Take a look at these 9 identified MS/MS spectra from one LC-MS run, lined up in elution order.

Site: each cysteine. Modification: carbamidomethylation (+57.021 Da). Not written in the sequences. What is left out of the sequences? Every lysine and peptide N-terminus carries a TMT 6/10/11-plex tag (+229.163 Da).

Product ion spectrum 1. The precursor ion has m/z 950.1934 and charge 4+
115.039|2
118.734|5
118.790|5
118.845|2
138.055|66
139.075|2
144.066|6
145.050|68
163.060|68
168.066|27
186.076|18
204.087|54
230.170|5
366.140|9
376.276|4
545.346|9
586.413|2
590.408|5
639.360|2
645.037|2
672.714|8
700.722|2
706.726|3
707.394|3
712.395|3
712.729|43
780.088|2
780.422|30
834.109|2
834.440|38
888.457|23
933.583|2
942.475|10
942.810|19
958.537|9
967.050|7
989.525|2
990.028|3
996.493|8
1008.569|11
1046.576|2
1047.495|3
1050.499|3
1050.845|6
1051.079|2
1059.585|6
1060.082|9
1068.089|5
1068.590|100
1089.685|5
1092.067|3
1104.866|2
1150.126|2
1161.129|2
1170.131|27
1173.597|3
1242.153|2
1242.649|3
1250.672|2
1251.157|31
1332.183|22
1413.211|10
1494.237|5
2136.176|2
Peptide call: FNHTDRTLETLK, glycosylated (about 1865 Da of glycan, composition uncertain)
Posterior probability: 90%
Annotation: 1068.59 Y1^2, 138.06 ox HexNAc fragment, 204.09 ox HexNAc, 712.73 Y1^3, 834.44 Y3^3, 1251.16 Y3^2, 780.42 Y2^3, 168.07 ox HexNAc-2H2O, 1170.13 Y2^2, 888.46 Y4^3, 1332.18 Y4^2, 942.81 Y5^3+i, 186.08 ox HexNAc-H2O, 942.48 Y5^3, 1413.21 Y5^2, 545.35 y7^2, 366.14 ox HexHexNAc, 967.05 Y0^2, 144.07 ox HexNAc fragment, 1089.69 y7, 230.17 tag ion, 590.41 y3, 376.28 y1, 645.04 Y0^3, 2136.18 Y1, 933.58 y6

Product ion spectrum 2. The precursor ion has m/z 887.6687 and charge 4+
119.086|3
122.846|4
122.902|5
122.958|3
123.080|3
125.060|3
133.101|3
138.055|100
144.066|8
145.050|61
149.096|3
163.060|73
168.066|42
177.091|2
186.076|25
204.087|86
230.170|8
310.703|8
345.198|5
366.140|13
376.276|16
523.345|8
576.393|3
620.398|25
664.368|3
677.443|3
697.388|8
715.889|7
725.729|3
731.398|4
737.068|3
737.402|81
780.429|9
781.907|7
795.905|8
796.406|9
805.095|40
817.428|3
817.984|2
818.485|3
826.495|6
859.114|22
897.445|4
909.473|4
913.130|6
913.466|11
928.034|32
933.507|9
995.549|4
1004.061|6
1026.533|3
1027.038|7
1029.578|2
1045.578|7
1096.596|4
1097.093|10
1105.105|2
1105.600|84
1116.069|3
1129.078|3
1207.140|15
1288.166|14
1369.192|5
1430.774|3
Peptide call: DIGRN(+1540.53)VTIECPFK
Posterior probability: 90%
Modifications: an N-glycan of composition HexNAc2Hex7 on N5 | Mass error: +4.1 ppm | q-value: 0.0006 | Protein match: Polymeric immunoglobulin receptor (Pigr, O70570) | Location: 143-155 | Order not shown by the fragments: I2-I8
Annotation: 138.06 ox HexNAc fragment, 204.09 ox HexNAc, 1105.60 y7-H2O, 737.40 Y1^3, 168.07 ox HexNAc-2H2O, 805.10 Y2^3, 186.08 ox HexNAc-H2O, 620.40 y3, 859.11 Y3^3, 376.28 y1, 1207.14 Y2^2, 1288.17 Y3^2, 366.14 ox HexHexNAc, 913.47 Y4^3+i, 780.43 y4, 230.17 tag ion, 523.35 y2, 144.07 ox HexNAc fragment, 310.70 y3^2, 1004.06 Y0^2, 913.13 Y4^3, 1369.19 Y4^2, 345.20 b1, 909.47 y5

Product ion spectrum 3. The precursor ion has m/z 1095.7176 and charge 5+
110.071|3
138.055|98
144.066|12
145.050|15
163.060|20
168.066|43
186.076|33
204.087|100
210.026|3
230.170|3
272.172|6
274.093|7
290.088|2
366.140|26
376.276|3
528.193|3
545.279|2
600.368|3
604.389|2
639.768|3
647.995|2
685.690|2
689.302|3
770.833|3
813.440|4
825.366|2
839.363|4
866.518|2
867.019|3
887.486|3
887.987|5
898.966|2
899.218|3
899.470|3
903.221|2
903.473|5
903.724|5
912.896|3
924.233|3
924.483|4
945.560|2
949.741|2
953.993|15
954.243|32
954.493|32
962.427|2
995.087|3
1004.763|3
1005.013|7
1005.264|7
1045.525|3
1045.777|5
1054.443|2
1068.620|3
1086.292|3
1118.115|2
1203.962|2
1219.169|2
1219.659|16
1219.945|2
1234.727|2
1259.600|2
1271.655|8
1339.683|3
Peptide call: AEDSGEYHCVYHFVSAPKANATIEVK plus an N-glycan near 1865 Da; its composition is open
Posterior probability: 90%
Annotation: 204.09 ox HexNAc, 138.06 ox HexNAc fragment, 168.07 ox HexNAc-2H2O, 186.08 ox HexNAc-H2O, 954.24 Y1^4+i, 954.49 Y1^4+2i, 366.14 ox HexHexNAc, 953.99 Y1^4, 144.07 ox HexNAc fragment, 1271.66 Y1^3, 1005.26 Y2^4+2i, 1005.01 Y2^4+i, 903.72 Y0^4+2i, 903.47 Y0^4+i, 839.36 b12^2, 770.83 b11^2, 639.77 b9^2, 689.30 b10^2, 110.07 imm(H), 230.17 tag ion, 912.90 b13^2, 528.19 ox Hex2HexNAc, 376.28 y1, 1004.76 Y2^4, 903.22 Y0^4, 962.43 b14^2, 1203.96 Y0^3, 545.28 b3, 604.39 y3

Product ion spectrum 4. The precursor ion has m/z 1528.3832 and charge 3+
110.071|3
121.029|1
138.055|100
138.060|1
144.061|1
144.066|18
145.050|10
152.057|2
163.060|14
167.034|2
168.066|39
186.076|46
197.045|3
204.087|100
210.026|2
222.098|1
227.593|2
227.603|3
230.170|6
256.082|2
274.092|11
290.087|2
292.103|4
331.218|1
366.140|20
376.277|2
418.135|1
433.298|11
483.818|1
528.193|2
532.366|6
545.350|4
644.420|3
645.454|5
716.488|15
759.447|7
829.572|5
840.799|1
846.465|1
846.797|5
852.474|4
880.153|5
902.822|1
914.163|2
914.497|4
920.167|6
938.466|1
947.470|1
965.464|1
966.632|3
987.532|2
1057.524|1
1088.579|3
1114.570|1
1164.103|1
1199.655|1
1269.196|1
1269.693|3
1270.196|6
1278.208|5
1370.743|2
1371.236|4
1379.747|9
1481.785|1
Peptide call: TTLVDNNTWNNSHIALVGK carrying about 2028 Da of N-glycan of unsettled composition
Posterior probability: 90%
Annotation: 204.09 ox HexNAc, 138.06 ox HexNAc fragment, 186.08 ox HexNAc-H2O, 168.07 ox HexNAc-2H2O, 366.14 ox HexHexNAc, 144.07 ox HexNAc fragment, 716.49 y5, 274.09 ox NeuAc-H2O, 433.30 y2, 1379.75 Y1^2, 759.45 b5, 920.17 Y1^3, 230.17 tag ion, 532.37 y3, 829.57 y6, 645.45 y4, 1278.21 Y0^2, 545.35 b3, 292.10 ox NeuAc, 852.47 Y0^3, 966.63 y7, 110.07 imm(H), 1088.58 b8, 644.42 b4, 987.53 b7, 376.28 y1, 528.19 ox Hex2HexNAc, 331.22 b1, 483.82 y7^2, 947.47 b15-NH3^2

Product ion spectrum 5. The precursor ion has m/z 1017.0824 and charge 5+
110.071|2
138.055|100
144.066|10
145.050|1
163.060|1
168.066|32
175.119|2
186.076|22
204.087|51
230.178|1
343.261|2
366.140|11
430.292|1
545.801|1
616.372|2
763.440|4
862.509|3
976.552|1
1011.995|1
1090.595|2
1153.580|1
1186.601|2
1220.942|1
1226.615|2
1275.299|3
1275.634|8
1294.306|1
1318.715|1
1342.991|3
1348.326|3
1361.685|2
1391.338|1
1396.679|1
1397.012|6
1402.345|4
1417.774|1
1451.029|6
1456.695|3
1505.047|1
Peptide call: ISWFVNNVEVHTAQTQTHREDYNSTIR with an N-glycan of about 1607 Da, composition not settled
Posterior probability: 90%
Annotation: 138.06 ox HexNAc fragment, 204.09 ox HexNAc, 168.07 ox HexNAc-2H2O, 186.08 ox HexNAc-H2O, 366.14 ox HexHexNAc, 144.07 ox HexNAc fragment, 1275.63 Y1+Fuc^3+i, 1402.35 Y4^3, 763.44 b4, 1348.33 Y3^3, 1275.30 Y1+Fuc^3, 1342.99 Y2+Fuc^3, 862.51 b5, 1226.62 Y1^3, 343.26 b1, 110.07 imm(H), 616.37 b3, 175.12 y1, 1361.69 b21^2, 1090.60 b7, 976.55 b6, 1318.72 b9, 1294.31 Y2^3, 1417.77 b10, 1153.58 y9, 430.29 b2

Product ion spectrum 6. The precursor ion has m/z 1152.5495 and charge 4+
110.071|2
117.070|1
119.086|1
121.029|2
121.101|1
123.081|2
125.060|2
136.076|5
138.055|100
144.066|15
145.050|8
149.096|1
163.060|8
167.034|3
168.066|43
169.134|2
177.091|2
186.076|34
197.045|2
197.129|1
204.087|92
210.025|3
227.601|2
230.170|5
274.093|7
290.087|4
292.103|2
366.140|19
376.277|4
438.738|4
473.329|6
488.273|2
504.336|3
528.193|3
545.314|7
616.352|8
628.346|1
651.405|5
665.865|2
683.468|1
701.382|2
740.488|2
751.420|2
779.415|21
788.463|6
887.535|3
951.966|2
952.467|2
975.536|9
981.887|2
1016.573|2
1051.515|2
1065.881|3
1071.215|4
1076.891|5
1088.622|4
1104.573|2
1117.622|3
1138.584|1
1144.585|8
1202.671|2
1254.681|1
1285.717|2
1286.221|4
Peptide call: SLDAYPVLNQAQAMENHTEVHFQK carrying about 1379 Da of N-glycan of unsettled composition
Posterior probability: 90%
Annotation: 138.06 ox HexNAc fragment, 204.09 ox HexNAc, 168.07 ox HexNAc-2H2O, 186.08 ox HexNAc-H2O, 779.42 b5, 366.14 ox HexHexNAc, 144.07 ox HexNAc fragment, 975.54 b7, 1144.59 Y1^3, 616.35 b4, 545.31 b3, 788.46 y4, 1076.89 Y0^3, 651.41 y3, 230.17 tag ion, 136.08 imm(Y), 376.28 y1, 1088.62 b8, 887.54 y5, 504.34 y2, 1117.62 y7, 528.19 ox Hex2HexNAc, 751.42 a5, 169.13 int PV-CO, 1202.67 b9, 1016.57 y6, 110.07 imm(H), 1254.68 y8, 197.13 int PV

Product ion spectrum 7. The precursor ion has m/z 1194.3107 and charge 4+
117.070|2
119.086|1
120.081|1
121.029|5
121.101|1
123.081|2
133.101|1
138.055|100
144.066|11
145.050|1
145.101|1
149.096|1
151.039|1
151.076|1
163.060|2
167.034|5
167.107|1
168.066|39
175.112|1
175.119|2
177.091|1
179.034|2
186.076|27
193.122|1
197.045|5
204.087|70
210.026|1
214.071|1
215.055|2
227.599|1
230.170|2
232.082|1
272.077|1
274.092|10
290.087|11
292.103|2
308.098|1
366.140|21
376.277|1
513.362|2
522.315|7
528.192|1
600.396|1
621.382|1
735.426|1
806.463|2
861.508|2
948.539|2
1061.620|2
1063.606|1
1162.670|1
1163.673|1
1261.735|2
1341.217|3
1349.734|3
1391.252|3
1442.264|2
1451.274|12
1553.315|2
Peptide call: LGLSFNSITVMENGSLANVPHLR with an N-glycan of about 2076 Da, composition not settled
Posterior probability: 90%
Annotation: 138.06 ox HexNAc fragment, 204.09 ox HexNAc, 168.07 ox HexNAc-2H2O, 186.08 ox HexNAc-H2O, 366.14 ox HexHexNAc, 1451.27 Y1^2, 144.07 ox HexNAc fragment, 274.09 ox NeuAc-H2O, 522.32 y4, 1349.73 Y0^2, 292.10 ox NeuAc, 1061.62 b8, 175.12 y1, 230.17 tag ion, 948.54 b7, 806.46 y7, 1261.74 b10, 861.51 b6, 513.36 b3, 528.19 ox Hex2HexNAc, 600.40 b4, 1063.61 y10, 1163.67 b9+i, 621.38 y5, 735.43 y6, 120.08 imm(F), 1162.67 b9

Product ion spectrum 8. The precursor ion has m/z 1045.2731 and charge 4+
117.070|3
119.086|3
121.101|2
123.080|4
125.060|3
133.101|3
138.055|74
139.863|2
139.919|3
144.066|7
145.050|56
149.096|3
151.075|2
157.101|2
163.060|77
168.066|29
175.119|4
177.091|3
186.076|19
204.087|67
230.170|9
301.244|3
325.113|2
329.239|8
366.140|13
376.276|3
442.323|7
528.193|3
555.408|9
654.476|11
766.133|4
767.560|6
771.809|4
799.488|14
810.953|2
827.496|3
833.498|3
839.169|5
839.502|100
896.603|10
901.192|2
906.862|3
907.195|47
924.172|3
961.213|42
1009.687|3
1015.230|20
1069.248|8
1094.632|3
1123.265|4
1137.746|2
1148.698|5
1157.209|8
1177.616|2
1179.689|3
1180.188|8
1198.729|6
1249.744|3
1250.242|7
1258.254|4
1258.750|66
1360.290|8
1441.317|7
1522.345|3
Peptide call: VLLVLELQGLQKN(+1864.63)MTR
Posterior probability: 90%
Modifications: an N-glycan of composition HexNAc2Hex9 on N13 | Mass error: +6.5 ppm | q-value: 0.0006 | Protein match: Neutral alpha-glucosidase AB (Ganab, Q8BHN3) | Location: 85-100 | Order not shown by the fragments: G9-T15
Annotation: 839.50 Y1^3, 138.06 ox HexNAc fragment, 204.09 ox HexNAc, 1258.75 Y1^2, 907.20 Y2^3, 961.21 Y3^3, 168.07 ox HexNAc-2H2O, 1015.23 Y4^3, 186.08 ox HexNAc-H2O, 366.14 ox HexHexNAc, 654.48 b4, 896.60 b6, 230.17 tag ion, 555.41 b3, 1069.25 Y5^3, 329.24 b1, 1157.21 Y0^2, 1360.29 Y2^2, 1441.32 Y3^2, 144.07 ox HexNAc fragment, 442.32 b2, 767.56 b5, 771.81 Y0^3, 175.12 y1, 1009.69 b7, 301.24 a1, 1522.35 Y4^2, 528.19 ox Hex2HexNAc, 1137.75 b8

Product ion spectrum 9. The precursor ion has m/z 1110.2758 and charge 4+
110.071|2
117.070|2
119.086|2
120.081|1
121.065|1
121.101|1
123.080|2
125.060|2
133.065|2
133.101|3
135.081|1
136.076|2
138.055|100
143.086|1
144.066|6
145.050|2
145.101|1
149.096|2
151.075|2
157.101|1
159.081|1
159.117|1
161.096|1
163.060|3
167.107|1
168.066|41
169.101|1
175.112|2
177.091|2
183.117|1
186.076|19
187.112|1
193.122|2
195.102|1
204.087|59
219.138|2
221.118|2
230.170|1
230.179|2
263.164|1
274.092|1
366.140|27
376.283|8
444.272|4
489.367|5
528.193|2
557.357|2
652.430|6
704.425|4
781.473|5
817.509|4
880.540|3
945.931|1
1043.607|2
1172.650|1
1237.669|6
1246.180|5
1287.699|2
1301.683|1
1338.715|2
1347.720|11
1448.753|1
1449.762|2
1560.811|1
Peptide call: VDLFLNGTTEEYVEYLK carrying about 1947 Da of N-glycan of unsettled composition
Posterior probability: 90%
Annotation: 138.06 ox HexNAc fragment, 204.09 ox HexNAc, 168.07 ox HexNAc-2H2O, 366.14 ox HexHexNAc, 186.08 ox HexNAc-H2O, 1347.72 Y1^2, 376.28 y1, 652.43 y3, 144.07 ox HexNAc fragment, 781.47 y4, 489.37 y2, 1246.18 Y0^2, 444.27 b2, 704.43 b4, 817.51 b5, 880.54 y5, 136.08 imm(Y), 557.36 b3, 1449.76 b11+i, 528.19 ox Hex2HexNAc, 1043.61 y6, 1172.65 y7, 1560.81 y11, 1448.75 b11, 120.08 imm(F), 1301.68 y8, 230.17 tag ion

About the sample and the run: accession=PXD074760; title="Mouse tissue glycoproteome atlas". The sample under study is from Mus musculus. Recorded for this sample: strain: C57BL/6N; material: small intestine; extract: glycopeptide enriched (ZIC-HILIC); sex: 5 male and 5 female mice plus pooled reference in one TMT set. enzyme=trypsin. Spectra were acquired by HCD fragmentation; the instrument was Orbitrap Exploris 240.